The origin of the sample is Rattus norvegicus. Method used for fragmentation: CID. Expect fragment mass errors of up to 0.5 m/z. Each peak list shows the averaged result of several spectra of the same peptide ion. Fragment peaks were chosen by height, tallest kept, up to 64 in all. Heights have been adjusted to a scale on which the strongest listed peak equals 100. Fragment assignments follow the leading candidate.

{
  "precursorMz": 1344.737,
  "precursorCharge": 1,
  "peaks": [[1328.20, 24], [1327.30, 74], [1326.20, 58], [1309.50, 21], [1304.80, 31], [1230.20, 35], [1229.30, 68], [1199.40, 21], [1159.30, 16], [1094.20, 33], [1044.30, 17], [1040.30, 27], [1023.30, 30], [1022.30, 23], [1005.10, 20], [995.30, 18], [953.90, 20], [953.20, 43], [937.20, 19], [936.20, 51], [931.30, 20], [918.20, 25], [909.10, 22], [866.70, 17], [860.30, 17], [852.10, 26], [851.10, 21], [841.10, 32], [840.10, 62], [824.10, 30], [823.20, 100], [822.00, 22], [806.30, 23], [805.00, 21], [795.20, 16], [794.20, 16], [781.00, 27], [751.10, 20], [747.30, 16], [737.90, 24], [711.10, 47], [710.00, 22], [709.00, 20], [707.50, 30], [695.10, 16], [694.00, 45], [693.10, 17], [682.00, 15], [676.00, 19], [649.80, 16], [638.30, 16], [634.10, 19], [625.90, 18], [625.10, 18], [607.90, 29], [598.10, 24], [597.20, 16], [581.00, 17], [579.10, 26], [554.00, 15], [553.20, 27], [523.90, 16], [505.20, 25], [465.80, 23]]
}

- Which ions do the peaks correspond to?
  b6 = 598.10 | y6 = 634.10 | b7-H2O = 693.10 | b7 = 711.10 | y7 = 747.30 | b8-NH3 = 823.20 | b8-NH3 13C = 824.10 | b8 = 840.10 | b8 13C = 841.10 | y8 = 860.30 | y9 = 931.30 | b9-NH3 = 936.20 | b9-NH3 13C = 937.20 | b9 = 953.20 | b10-H2O = 1022.30 | b10 = 1040.30 | y10 = 1044.30 | y12 = 1229.30 | y12 13C = 1230.20

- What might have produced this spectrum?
  1. DANIALLELSASK (secure, 99%)

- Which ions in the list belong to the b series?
  b6, b7, b8, b9 and b10.

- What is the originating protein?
  ERC protein 2 (Erc2, Q8K3M6), residues 867 to 879.

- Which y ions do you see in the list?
  y6, y7, y8, y9, y10 and y12.